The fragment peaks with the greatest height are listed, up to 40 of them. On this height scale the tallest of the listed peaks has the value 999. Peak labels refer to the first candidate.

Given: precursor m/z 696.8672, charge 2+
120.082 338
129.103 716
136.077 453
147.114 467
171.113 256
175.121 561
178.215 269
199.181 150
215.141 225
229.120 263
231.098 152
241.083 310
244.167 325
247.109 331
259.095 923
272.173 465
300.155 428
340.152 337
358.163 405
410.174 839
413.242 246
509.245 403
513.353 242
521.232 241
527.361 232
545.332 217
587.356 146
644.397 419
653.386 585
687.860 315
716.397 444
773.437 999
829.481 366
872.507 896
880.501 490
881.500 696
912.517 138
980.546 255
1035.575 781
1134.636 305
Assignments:
773.437 y6
259.095 b2
872.507 y7
1035.575 y8
175.121 y1
272.173 y2
136.077 imm. Y
644.397 y5
358.163 b3
340.152 b3-H2O
687.860 precursor-H2O²⁺
241.083 b2-H2O
1134.636 y9
229.120 internal-EV
513.353 y4
521.232 b4
231.098 a2
Top candidate: EEVYVEMLKPR, 99%
Modifications: none
Theoretical neutral mass: 1391.7119 Da
Intensity explained: 49%
Stretches of unproven order: L8-K9

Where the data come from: MS/MS on Orbitrap Fusion ETD, fragmentation by HCD. These are synthetic peptides, not a digest.